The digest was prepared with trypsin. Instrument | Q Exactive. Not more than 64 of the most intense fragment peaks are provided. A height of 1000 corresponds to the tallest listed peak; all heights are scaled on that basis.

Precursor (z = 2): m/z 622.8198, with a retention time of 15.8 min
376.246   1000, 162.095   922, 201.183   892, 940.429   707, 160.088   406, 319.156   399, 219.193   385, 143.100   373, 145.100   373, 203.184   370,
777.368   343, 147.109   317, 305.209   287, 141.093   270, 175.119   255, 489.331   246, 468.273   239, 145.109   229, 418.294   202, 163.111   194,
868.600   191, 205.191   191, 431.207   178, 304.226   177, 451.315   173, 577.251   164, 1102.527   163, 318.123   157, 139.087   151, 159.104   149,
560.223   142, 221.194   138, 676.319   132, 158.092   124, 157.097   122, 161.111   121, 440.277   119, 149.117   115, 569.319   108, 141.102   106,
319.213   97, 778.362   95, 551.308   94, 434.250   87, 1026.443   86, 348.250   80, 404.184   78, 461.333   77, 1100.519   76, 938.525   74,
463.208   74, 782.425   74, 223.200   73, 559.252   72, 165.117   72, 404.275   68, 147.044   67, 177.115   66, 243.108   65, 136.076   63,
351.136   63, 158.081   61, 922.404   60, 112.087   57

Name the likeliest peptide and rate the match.
(+304.21)-YTVNQC(+57.02)R - 98%

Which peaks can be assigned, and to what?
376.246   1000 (none), 162.095   922 (none), 201.183   892 (none), 940.429   707 (none), 160.088   406 (none), 319.156   399 (none), 219.193   385 (none), 143.100   373 (none), 145.100   373 (none), 203.184   370 (none),
777.368   343 (y6), 147.109   317 (none), 305.209   287 (none), 141.093   270 (none), 175.119   255 (y1), 489.331   246 (none), 468.273   239 (b1), 145.109   229 (none), 418.294   202 (none), 163.111   194 (none),
868.600   191 (none), 205.191   191 (none), 431.207   178 (none), 304.226   177 (none), 451.315   173 (none), 577.251   164 (y4), 1102.527   163 (none), 318.123   157 (y2-NH3), 139.087   151 (none), 159.104   149 (none),
560.223   142 (y4-NH3), 221.194   138 (none), 676.319   132 (y5), 158.092   124 (y1-NH3), 157.097   122 (none), 161.111   121 (none), 440.277   119 (a1), 149.117   115 (none), 569.319   108 (b2), 141.102   106 (none),
319.213   97 (none), 778.362   95 (none), 551.308   94 (b2-H2O), 434.250   87 (none), 1026.443   86 (none), 348.250   80 (none), 404.184   78 (none), 461.333   77 (none), 1100.519   76 (none), 938.525   74 (none),
463.208   74 (y3), 782.425   74 (b4), 223.200   73 (none), 559.252   72 (none), 165.117   72 (none), 404.275   68 (none), 147.044   67 (none), 177.115   66 (none), 243.108   65 (none), 136.076   63 (immonium Y),
351.136   63 (none), 158.081   61 (none), 922.404   60 (none), 112.087   57 (immonium R-NH3)

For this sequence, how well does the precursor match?
The theoretical value, m/z 622.8216, yields a relative error of -2.9 ppm.